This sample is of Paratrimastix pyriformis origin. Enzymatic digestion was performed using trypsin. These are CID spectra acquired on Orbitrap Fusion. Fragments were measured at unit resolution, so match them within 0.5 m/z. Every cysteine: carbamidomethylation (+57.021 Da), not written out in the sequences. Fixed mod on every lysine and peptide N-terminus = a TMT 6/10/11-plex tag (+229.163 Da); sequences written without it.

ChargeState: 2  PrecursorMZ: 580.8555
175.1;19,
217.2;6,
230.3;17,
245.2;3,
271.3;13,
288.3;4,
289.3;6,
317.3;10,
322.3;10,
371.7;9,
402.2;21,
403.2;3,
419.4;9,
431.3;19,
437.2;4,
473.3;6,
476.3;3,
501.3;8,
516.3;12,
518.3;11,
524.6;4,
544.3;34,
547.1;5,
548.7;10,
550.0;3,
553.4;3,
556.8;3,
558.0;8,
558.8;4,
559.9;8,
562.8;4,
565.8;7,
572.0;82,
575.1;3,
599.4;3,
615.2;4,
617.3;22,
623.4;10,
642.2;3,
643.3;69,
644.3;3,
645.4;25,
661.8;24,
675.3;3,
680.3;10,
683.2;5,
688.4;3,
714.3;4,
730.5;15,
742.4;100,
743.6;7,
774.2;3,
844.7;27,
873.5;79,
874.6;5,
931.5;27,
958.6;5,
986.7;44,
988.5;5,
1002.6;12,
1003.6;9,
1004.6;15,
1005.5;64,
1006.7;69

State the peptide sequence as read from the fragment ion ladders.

Converting the precursor at m/z 580.8555 (2+) to neutral mass gives 1159.696 Da.

For the y series, read from the C-terminus and start from water plus a proton (19.018):
y1 175.1: +156.1 = R
y2 288.3: +113.2 = L/I
y3 419.4: +131.1 = M
y4 518.3: +98.9 = V
y5 617.3: +99.0 = V
y6 730.5: +113.2 = L/I
From: last y ion; to: whole peptide (MH+); difference: 430.2 = a gap, perhaps N + S, after taking off the terminal +229.16

We read the b series from the N-terminus, starting from a proton (1.007):
b1 317.3: +316.3 = S with the terminal +229.16
b2 431.3: +114.0 = N
b3 544.3: +113.0 = L/I
b4 643.3: +99.0 = V
b5 742.4: +99.1 = V
b6 873.5: +131.1 = M
b7 986.7: +113.2 = L/I
From the final b ion to the full peptide (MH+, water subtracted): 156.0 = R

The sequence assigned to this spectrum is SNIVVMLR, and its computed mass is 1159.695 Da. The mass differences alone cannot distinguish L from I.

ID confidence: 99%
Matched peaks: 175.1 -> y1 +R | 288.3 -> y2 +L | 419.4 -> y3 +M | 518.3 -> y4 +V | 617.3 -> y5 +V | 730.5 -> y6 +I | 317.3 -> b1 +S | 431.3 -> b2 +N | 544.3 -> b3 +I | 643.3 -> b4 +V | 742.4 -> b5 +V | 873.5 -> b6 +M | 986.7 -> b7 +L | 402.2 -> y3-NH3 | 501.3 -> y4-NH3 | 289.3 -> a1 | 516.3 -> a3 | 958.6 -> a7 | 572.0 -> precursor-H2O++ | 644.3 -> b4 M+1 | 743.6 -> b5 M+1 | 874.6 -> b6 M+1